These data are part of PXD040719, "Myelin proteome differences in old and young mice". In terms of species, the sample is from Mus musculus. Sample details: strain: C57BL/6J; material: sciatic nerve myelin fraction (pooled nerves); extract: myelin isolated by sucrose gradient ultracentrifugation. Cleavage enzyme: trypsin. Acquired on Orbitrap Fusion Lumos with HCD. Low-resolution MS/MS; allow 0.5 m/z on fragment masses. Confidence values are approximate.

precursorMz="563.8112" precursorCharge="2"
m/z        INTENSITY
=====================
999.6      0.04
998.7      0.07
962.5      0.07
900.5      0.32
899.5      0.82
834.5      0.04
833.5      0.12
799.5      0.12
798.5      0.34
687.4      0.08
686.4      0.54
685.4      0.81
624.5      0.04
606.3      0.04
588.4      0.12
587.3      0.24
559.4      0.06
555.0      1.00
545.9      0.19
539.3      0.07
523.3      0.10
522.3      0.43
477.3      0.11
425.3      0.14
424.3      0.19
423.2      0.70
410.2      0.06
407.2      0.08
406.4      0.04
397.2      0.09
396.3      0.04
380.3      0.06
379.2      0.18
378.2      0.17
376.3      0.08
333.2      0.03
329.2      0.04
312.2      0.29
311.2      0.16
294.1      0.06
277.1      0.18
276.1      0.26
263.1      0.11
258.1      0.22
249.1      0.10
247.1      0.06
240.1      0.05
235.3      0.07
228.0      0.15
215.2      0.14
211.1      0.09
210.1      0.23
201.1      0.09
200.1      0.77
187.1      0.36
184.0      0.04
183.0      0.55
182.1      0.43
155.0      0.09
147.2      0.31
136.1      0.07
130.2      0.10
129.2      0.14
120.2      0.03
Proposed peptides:
- QVTLYVFEK (prob. 0.99)
Modified residues: none; Calculated monoisotopic mass: 1125.6070 Da; Precursor mass error: +0.7 ppm; Intensity explained: 61%; Bonds covered: 8 of 8; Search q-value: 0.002; Taxon: Mus musculus; Cleavage: one end was not made by the enzyme
Identified fragments:
120.2 → imm F
129.2 → y1-H2O
136.1 → imm Y
147.2 → y1
200.1 → a2
210.1 → b2-H2O
228.0 → b2
258.1 → y2-H2O
276.1 → y2
311.2 → b3-H2O
312.2 → b3-NH3
329.2 → b3
423.2 → y3
522.3 → y4
523.3 → y4 iso1
555.0 → precursor-H2O^2
587.3 → b5-H2O
685.4 → y5
798.5 → y6
799.5 → y6 iso1
833.5 → b7-H2O
899.5 → y7
900.5 → y7 iso1
962.5 → b8-H2O
998.7 → y8
999.6 → y8 iso1